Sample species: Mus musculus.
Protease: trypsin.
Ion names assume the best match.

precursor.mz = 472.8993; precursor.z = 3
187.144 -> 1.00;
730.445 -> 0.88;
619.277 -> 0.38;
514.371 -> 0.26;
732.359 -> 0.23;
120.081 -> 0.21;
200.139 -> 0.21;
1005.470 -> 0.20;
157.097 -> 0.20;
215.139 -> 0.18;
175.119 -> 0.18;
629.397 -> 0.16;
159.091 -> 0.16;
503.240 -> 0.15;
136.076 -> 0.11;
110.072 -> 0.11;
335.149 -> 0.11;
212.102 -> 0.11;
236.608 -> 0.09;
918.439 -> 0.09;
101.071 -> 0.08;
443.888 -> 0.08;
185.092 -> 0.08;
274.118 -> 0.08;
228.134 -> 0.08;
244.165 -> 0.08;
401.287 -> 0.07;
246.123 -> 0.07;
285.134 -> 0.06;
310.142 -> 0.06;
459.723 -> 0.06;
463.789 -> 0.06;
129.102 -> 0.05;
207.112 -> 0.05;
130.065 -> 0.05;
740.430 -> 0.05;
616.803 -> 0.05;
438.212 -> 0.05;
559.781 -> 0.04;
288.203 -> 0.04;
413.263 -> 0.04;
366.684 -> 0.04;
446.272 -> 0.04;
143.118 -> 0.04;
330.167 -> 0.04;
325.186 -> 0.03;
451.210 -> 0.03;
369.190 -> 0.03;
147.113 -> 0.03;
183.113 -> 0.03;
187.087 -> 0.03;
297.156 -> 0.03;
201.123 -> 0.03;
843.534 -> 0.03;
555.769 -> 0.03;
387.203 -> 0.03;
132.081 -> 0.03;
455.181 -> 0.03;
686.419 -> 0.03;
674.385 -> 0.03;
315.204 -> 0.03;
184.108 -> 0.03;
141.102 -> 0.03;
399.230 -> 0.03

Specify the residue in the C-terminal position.
Arginine [R].

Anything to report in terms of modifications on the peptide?
Yes, it has carbamidomethylation on C10.

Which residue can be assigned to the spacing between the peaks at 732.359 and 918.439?
The distance between the peaks is 186.080, which fits the residue mass of tryptophan (W), 186.079.

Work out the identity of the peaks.
y1 +R at 175.119, y2 +C[+57.0215] at 335.149, y3(2+) +H at 236.608, y4 +F at 619.277, y4(2+) at 310.142, y5 +L at 732.359, y5(2+) at 366.684, y6 +W at 918.439, y6(2+) at 459.723, y7 +S at 1005.470, y7(2+) at 503.240, y8(2+) +I at 559.781, y9(2+) +N at 616.803, y10(3+) +P at 443.888, b2 +SP at 185.092, y3-17 at 455.181, y6-17(2+) at 451.210, a2 at 157.097, int PNI at 325.186, int ISW-18 at 369.190, int ISW at 387.203, immonium H at 110.072, immonium F at 120.081, immonium W at 159.091

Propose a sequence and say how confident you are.
SPNISWLFHC[+57.0215]R
Estimated confidence: 99%
Next best: none found
Another precursor seems to contribute: TLTDLLLR [z=2] - b2 at 215.139, y2 at 288.203, y3 at 401.287, y4 at 514.371, y5 at 629.397, y6 at 730.445, y7 at 843.534